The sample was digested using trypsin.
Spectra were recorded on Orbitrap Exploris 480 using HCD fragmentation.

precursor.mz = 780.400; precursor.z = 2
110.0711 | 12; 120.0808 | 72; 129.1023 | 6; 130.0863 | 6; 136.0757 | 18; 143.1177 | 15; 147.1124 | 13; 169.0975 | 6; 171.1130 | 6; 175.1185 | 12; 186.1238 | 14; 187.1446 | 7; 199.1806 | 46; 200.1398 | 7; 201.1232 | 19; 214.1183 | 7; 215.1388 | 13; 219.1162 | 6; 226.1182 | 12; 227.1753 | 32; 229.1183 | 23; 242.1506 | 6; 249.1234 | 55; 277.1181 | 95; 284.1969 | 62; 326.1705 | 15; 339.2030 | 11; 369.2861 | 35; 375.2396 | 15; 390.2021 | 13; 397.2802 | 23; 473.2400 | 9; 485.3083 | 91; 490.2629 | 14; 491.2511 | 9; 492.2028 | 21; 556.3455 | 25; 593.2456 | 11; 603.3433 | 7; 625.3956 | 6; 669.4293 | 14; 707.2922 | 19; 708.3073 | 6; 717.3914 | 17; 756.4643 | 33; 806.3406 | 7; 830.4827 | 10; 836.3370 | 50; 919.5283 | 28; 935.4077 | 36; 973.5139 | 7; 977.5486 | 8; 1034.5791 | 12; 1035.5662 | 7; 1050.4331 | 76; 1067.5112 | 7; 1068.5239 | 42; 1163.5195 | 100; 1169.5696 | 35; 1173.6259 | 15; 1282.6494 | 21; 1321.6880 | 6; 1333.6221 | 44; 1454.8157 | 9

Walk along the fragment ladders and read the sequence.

The precursor sits at m/z 780.400 with charge 2+, so the neutral mass is 1558.785 Da.

y fragments, read from the C-terminus, starting with one water and one proton (19.018):
y1 175.1185: +156.1007 = R
y 492.2028: +317.0843 = a gap, not read here
y 707.2922: +215.0894 = a gap, perhaps N + T, or Q + S
y 836.3370: +129.0448 = E
y 935.4077: +99.0707 = V
y 1050.4331: +115.0254 = D
y 1163.5195: +113.0864 = L/I
y 1333.6221: +170.1026 = a gap, perhaps A + V, or G + L/I
The whole peptide (MH+) lies 226.17 above the last y ion, matching maybe L/I + L/I

Reading from the N-terminal end, the b series starts at a proton (1.007):
b2 227.1753: +226.1680 = maybe L/I + L/I
b3 284.1969: +57.0216 = G
b4 397.2802: +113.0833 = L/I
b6 625.3956: +228.1154 = a gap, perhaps D + L/I, or E + V

Reading, N- to C-terminus: (226.1680 Da)GLLDVE(215.0894 Da)(317.0843 Da)R (unresolved stretches are given as masses). I and L are not distinguished.

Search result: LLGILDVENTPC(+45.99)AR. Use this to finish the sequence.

LL weighs 226.168, for the gap of 226.1680.
NT weighs 215.091, for the gap of 215.0894.
PC(+45.99)A weighs 317.087, for the gap of 317.0843.
Total: 1558.785 Da calculated, 1558.785 Da from the precursor.

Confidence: very strong
Peaks accounted for: y10 at 1163.5195, y9 at 1050.4331, b3 at 284.1969, y7 at 836.3370, a2 at 199.1806, y12 at 1333.6221, y8 at 935.4077, a4 at 369.2861, b2 at 227.1753, b4 at 397.2802, y4 at 492.2028, y6 at 707.2922, y1 at 175.1185, b6 at 625.3956
Looks chimeric with: FELTC(+45.99)YSLAPQIK, 2+, precursor 779.89. Ions: y1 at 147.1124, b2 at 277.1181, b3 at 390.2021, y4 at 485.3083, b4 at 491.2511, y5 at 556.3455, y6 at 669.4293, y7 at 756.4643, y8 at 919.5283, y9 at 1068.5239, y10 at 1169.5696, y11 at 1282.6494